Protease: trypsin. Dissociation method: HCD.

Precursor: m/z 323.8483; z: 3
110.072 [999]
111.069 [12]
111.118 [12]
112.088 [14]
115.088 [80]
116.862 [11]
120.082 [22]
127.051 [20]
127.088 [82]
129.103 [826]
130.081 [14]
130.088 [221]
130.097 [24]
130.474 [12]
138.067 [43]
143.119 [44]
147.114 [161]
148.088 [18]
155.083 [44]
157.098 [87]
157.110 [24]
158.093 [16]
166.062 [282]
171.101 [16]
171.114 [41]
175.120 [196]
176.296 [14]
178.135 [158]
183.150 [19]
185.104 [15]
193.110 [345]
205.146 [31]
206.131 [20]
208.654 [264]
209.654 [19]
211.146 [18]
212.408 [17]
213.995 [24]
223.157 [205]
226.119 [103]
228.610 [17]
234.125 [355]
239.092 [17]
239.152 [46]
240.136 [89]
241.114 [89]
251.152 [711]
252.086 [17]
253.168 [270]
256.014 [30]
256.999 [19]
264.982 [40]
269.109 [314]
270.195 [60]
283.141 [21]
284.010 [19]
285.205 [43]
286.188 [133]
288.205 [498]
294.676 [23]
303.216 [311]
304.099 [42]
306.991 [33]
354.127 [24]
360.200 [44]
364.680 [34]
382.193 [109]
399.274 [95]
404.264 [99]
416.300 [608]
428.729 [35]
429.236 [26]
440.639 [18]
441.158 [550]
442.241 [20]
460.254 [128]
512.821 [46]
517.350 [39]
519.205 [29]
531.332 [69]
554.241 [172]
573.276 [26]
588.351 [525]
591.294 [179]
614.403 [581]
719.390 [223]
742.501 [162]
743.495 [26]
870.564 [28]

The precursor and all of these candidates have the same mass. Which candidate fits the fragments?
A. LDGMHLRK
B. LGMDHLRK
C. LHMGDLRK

Pick C, LHMGDLRK. Matched fragment ions of the b and y series: 6 for A, 7 for B and 13 for C.

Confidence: 0.99
Annotated peaks: imm(H) 110.072, imm(R-NH3) 112.088, y1-H2O 129.103, y1-NH3 130.088, y1 147.114, y3(2+) 208.654, a2 223.157, internal HM-CO 241.114, b2 251.152, internal HM 269.109, internal LR 270.195, y2-H2O 285.205, y2-NH3 286.188, y5(2+) 294.676, y2 303.216, internal MGD 304.099, y6(2+) 360.200, b3 382.193, y3-NH3 399.274, y3 416.300, y7(2+) 428.729, internal HMGD 441.158, internal GDLR 442.241, y4 531.332, b5 554.241, y5 588.351, y6 719.390